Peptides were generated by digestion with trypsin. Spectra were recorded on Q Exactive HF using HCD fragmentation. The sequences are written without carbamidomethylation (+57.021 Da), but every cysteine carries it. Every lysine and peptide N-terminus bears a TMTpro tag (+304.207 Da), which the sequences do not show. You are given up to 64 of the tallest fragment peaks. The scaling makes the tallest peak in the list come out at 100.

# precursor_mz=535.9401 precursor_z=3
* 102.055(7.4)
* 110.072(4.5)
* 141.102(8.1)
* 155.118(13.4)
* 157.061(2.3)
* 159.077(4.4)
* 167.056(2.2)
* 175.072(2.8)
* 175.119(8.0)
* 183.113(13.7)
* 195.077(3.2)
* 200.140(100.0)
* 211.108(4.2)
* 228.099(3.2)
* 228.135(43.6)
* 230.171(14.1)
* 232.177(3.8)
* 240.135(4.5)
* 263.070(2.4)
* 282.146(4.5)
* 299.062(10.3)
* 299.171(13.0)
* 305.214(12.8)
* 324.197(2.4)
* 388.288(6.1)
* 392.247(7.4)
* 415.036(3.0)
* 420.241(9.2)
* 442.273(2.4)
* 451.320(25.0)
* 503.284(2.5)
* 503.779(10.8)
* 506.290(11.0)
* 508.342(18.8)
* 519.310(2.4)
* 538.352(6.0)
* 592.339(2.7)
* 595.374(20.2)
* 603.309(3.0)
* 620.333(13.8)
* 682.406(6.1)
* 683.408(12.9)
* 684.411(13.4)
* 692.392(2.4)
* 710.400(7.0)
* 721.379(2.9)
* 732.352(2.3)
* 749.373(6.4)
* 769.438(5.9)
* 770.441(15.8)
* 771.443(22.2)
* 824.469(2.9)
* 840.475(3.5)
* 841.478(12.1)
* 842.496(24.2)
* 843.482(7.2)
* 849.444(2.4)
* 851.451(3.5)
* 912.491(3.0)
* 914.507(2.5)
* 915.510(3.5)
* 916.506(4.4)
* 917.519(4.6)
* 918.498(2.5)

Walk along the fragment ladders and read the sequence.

From precursor m/z 535.9401 and charge 3+, the neutral mass comes to 1604.798 Da.

y series, C-terminal residue first, counted from water plus a proton (19.018):
y1 451.320: +432.302 = K(+304.21)
y2 538.352: +87.032 = S
y3 595.374: +57.022 = G
y4 710.400: +115.026 = D
Mass difference, last y ion to MH+: 895.41 = residues left unassigned

b series from the N-terminal end, starting value H+ (1.007):
b1 392.247: +391.240 = S with the terminal +304.21
b2 506.290: +114.043 = N
b3 620.333: +114.043 = N
b4 749.373: +129.040 = E

From b 749.373, y 710.400 and the neutral mass: 147.04 = M(+15.99)

The peptide assignment is SNNEM[+15.9949]DGSK, for which the calculated mass is 1604.796 Da.

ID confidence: almost certain
Fragment ions: imm. E 102.055; whole tag 305.214; b1 392.247; y1 451.320; b2 506.290; y2 538.352; a3 592.339; y3 595.374; b3-NH3 603.309; b3 620.333; y4-H2O 692.392; y4 710.400; a4 721.379; b4-NH3 732.352; b4 749.373